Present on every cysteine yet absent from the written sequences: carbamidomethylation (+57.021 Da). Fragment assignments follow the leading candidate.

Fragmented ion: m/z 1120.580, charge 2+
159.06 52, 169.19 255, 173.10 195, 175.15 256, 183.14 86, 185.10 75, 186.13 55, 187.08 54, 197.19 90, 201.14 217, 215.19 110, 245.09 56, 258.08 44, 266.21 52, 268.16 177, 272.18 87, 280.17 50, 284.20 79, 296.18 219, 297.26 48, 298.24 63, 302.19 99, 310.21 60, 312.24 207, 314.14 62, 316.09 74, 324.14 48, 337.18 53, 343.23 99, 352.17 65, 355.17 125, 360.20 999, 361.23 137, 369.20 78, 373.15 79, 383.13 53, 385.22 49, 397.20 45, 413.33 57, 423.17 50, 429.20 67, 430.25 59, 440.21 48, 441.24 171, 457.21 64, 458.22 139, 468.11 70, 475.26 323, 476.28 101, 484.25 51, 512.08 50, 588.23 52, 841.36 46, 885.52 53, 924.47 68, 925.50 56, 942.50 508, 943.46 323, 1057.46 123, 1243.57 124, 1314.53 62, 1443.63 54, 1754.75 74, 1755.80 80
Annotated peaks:
175.15	y1+
360.20	y3+
475.26	y4+
588.23	y5+
885.52	y8+
942.50	y9+
1057.46	y10+
1243.57	y11+
1314.53	y12+
1443.63	y13+
1754.75	y16+
201.14	b2+
314.14	b3+
385.22	b4+
343.23	y3-NH3+
457.21	y4-H2O+
924.47	y9-H2O+
183.14	b2-H2O+
296.18	b3-H2O+
468.11	b5-H2O+
173.10	a2+
458.22	a5+ or y4-NH3+
159.06	Imm-W
361.23	y3+ isotope
476.28	y4+ isotope
943.46	y9+ isotope
1755.80	y16+ isotope
Peptide: LSLATPVDEAWDGPLSLN[Deamidated]GKR
P(correct): 95%
Bond coverage: 14 of 20; Measured neutral mass: 2239.145 Da

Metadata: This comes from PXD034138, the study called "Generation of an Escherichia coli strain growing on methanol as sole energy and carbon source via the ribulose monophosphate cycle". organism=Escherichia coli. The study compares the proteome of an ancestral methanol-dependent Escherichia coli strain (BW25113 ΔfrmA ΔtpiA expressing mdh, hps and phi) grown on methanol plus pyruvate with that of an evolved synthetic methylotroph grown on methanol alone. Five biological replicate cultures per strain were harvested at mid-exponential phase and analysed by label-free proteomics. Sample details: material: cells. Digestion was done with trypsin. The peptides were measured on Orbitrap Fusion Lumos. Low-resolution MS/MS; allow 0.5 m/z on fragment masses.